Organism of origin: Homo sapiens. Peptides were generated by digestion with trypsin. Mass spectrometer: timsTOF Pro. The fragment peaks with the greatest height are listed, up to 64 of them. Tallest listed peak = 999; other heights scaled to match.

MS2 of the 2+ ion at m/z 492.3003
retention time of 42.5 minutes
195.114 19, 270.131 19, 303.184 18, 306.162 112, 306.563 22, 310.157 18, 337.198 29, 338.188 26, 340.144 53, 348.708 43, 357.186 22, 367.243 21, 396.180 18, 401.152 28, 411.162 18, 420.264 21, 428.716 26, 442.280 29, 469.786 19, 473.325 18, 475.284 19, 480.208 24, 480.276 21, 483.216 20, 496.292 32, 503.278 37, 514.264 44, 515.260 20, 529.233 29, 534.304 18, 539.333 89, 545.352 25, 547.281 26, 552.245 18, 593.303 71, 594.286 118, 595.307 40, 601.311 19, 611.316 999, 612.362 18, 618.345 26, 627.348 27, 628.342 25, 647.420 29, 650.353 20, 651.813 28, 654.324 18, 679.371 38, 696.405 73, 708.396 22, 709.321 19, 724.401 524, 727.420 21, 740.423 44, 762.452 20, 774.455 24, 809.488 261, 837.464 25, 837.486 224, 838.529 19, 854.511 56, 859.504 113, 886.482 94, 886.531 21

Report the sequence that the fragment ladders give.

The precursor m/z of 492.3003 at charge 2+ translates to a neutral mass of 982.586 Da.

The b series goes from the N-terminus, and its starting value is a proton (1.007):
b ion 367.243: +366.236 = an unassigned stretch
b ion 496.292: +129.049 = E
b ion 611.316: +115.024 = D
b ion 724.401: +113.085 = L/I
b ion 837.486: +113.085 = L/I
MH+ less water exceeds the last b ion by 128.10, corresponding to K

Partial sequence: {366.236}EDLLK. Leu and Ile weigh the same, so both are written L.

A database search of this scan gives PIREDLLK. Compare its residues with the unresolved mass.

- PIR: calculated 366.238, observed 366.236
Calculated mass 982.581 Da; observed 982.586 Da.

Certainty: 0.98
Annotation: {"611.32": "b5", "724.40": "b6", "809.49": "a7", "837.49": "b7", "594.29": "b5-NH3", "306.16": "b5++", "696.41": "a6", "593.30": "b5-H2O", "514.26": "internal-IRED", "496.29": "b4", "367.24": "b3", "886.53": "y7"}